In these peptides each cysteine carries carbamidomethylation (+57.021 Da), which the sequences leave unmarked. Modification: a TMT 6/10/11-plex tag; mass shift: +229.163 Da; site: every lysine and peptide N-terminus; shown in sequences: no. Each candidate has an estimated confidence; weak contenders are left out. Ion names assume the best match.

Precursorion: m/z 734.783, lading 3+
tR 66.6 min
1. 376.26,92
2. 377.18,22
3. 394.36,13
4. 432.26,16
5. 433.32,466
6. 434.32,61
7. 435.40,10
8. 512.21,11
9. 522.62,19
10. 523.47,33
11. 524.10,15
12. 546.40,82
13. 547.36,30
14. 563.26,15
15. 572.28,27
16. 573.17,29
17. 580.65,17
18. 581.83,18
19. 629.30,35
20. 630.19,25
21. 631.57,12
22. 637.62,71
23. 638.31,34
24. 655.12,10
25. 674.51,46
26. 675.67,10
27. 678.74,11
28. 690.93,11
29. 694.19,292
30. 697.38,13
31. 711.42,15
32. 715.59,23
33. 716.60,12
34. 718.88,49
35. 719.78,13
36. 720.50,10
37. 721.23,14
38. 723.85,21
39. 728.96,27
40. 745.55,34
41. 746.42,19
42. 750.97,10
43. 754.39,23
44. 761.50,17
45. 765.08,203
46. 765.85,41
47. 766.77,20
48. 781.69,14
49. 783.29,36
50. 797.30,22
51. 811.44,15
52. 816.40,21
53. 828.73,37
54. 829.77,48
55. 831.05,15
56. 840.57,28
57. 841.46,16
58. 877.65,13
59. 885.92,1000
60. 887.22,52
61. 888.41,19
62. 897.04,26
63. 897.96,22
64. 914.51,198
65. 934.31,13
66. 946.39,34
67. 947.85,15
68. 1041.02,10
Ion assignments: 376.26 [y1], 433.32 [y2], 546.40 [y3], 674.51 [y4], 745.55 [y5], 694.19 [b11++], 765.08 [b13++], 885.92 [b15++], 914.51 [b16++], 840.57 [a7], 377.18 [y1 isotope], 434.32 [y2 isotope], 547.36 [y3 isotope], 675.67 [y4 isotope], 746.42 [y5 isotope]
Call: GLALLNGEYLLAAQLGK
Match probability: 0.99
PTMs: only the fixed ones
Chemical formula: C96[13C]8H174N22[15N]2O27
Calculated mass: 2201.3189 Da
Intensity explained: 69%
Bond coverage: 6 of 16
Protein: WD repeat-containing protein 18 (WDR18, Q9BV38)
Residues: 43-59
Taxon: Homo sapiens
Order taken from the database: G1-L11

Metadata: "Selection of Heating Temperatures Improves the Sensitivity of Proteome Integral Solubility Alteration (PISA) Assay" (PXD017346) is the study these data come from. Sampled organism(s): Homo sapiens. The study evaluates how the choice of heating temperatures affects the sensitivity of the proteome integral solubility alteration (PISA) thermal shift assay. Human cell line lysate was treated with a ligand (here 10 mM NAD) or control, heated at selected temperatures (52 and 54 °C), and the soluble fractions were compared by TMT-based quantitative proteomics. Lysates reduced (TCEP), alkylated (iodoacetamide), SP3 on-bead Lys-C/trypsin digestion, TMT labelling, pooling, high-pH reversed-phase fractionation into 24 fractions; LC-MS/MS with FAIMS on Orbitrap Fusion. Experimental condition: material: cell line lysate. For digestion, trypsin was used. Measured on Orbitrap Fusion (CID). The fragment scans are low resolution (about ±0.5 m/z).